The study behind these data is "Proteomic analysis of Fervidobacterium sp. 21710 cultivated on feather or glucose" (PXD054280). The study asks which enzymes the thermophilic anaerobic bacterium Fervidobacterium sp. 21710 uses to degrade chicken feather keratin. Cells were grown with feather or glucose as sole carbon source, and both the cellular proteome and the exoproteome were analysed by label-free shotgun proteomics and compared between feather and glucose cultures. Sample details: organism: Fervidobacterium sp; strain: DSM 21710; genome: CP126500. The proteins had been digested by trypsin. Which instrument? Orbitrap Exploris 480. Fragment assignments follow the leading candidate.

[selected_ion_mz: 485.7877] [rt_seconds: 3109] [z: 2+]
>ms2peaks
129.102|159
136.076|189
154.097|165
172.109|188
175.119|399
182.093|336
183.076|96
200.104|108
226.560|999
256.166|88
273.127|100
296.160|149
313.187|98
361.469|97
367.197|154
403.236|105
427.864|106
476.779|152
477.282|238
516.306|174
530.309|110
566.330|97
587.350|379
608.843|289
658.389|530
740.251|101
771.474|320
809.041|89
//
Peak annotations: 175.119 y1 +R, 403.236 y3 +ID, 587.350 y5 +AL, 658.389 y6 +A, 771.474 y7 +L, 200.104 b2 +QA, 313.187 b3 +L, 182.093 b2-H2O, 183.076 b2-NH3, 296.160 b3-NH3, 367.197 b4-NH3, 172.109 a2, 476.779 parent-H2O++, 477.282 parent-NH3++, 256.166 internal ALA
Candidates: {"QALAALIDR": "low, 50%", "QAIAALIDR": "low, 50%"}
Measured neutral mass: 969.561 Da